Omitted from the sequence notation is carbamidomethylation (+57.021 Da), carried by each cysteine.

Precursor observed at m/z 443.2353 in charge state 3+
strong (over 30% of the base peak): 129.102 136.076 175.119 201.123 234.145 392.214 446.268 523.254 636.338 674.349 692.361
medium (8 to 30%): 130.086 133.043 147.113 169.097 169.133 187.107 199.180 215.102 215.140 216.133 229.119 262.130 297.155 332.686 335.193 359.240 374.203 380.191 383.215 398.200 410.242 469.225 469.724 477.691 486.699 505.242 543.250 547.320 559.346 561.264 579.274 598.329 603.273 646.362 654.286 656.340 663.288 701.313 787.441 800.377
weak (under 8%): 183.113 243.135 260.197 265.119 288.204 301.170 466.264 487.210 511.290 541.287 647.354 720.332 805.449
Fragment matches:
  147.113 y1
  234.145 y2
  335.193 y3
  392.214 y4
  523.254 y5
  262.130 y5++
  636.338 y6
  579.274 b5
  692.361 b6
  805.449 b7
  129.102 y1-H2O
  130.086 y1-NH3
  216.133 y2-H2O
  374.203 y4-H2O
  505.242 y5-H2O
  297.155 b3-H2O
  398.200 b4-H2O
  561.264 b5-H2O
  674.349 b6-H2O
  787.441 b7-H2O
  265.119 internal TY
  136.076 imm(Y)
Call: EGKTYLIMGTSK (confident)
Modifications: none; Elemental formula: C58H98N14O19S; Mass error: -1.0 ppm; Bond coverage: 7 of 11; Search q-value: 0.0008; Protein: Complement C3 (LOC127354389, A0A8C4HN87); Precursor neutral mass: 1326.684 Da; Residues the ladder does not order: E1-Y5

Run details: Biological source: Dicentrarchus labrax. Conditions of this sample: material: blood serum. The peptides come from proteins digested with trypsin. Source instrument: Orbitrap Exploris 480.